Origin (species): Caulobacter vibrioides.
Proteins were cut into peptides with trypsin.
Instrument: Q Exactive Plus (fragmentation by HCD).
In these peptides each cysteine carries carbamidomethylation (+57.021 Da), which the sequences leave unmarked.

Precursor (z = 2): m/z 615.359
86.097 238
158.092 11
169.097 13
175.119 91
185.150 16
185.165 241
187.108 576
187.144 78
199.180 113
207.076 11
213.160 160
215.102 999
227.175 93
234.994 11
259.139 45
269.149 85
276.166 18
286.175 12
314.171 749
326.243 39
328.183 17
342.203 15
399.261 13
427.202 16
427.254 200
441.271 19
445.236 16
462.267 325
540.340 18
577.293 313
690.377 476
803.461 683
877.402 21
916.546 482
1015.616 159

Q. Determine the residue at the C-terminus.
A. R, that is, arginine.

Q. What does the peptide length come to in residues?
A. Number of residues: 11.

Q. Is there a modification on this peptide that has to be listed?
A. None.

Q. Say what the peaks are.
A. 175.119 y1, 276.166 y2, 462.267 y4, 577.293 y5, 690.377 y6, 803.461 y7, 916.546 y8, 1015.616 y9, 215.102 b2, 314.171 b3, 427.254 b4, 540.340 b5, 158.092 y1-NH3, 259.139 y2-NH3, 445.236 y4-NH3, 187.108 a2, 286.175 a3, 399.261 a4, 185.165 int(VI-CO), 199.180 int(IL-CO), 213.160 int(VI), 227.175 int(IL), 326.243 int(VIL), 342.203 int(LLD), 86.097 L/I immonium

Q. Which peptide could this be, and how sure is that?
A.
1. DVVILLDSVTR (confidence 0.99)